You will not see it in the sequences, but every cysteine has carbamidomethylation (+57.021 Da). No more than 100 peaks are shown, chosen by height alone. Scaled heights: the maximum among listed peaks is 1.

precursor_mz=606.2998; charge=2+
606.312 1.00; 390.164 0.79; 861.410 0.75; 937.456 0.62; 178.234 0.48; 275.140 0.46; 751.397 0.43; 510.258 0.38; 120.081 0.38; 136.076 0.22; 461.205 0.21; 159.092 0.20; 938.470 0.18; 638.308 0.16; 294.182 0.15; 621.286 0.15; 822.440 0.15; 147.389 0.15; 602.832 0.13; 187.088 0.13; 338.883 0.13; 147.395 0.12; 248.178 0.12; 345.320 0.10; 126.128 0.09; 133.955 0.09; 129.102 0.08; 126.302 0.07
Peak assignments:
* 294.18 = y2 +FK
* 510.26 = y4 +SE
* 638.31 = y5 +Q
* 751.40 = y6 +L
* 822.44 = y7 +A
* 937.46 = y8 +D
* 275.14 = b2 +(fo)-FV
* 390.16 = b3 +D
* 461.21 = b4 +A
* 129.10 = y1-H2O
* 621.29 = y5-NH3
* 120.08 = F immonium
Match: (fo)-FVDALQSEFK
Posterior probability: 85%
Could also be: something unlisted - 15%
PTMs: formylation on the N-terminus
Formula: C56H82N12O18
Calculated mass: 1210.5870 Da
Measured neutral mass: 1210.585 Da
Order taken from the database: F1-V2, S7-E8, F9-K10

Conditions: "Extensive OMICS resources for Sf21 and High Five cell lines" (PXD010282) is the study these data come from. Organisms in this study: Spodoptera frugiperda and Trichoplusia ni. Conditions of this sample: strain: High Five; material: cells; extract: tryptic peptides, high pH reversed-phase prefractionated; method: MaxQuant Andromeda peak list, HCD FTMS. Peptides were produced with trypsin as the protease. Peaks come from MaxQuant's processed lists, in which most multiply charged fragments are given as 1+.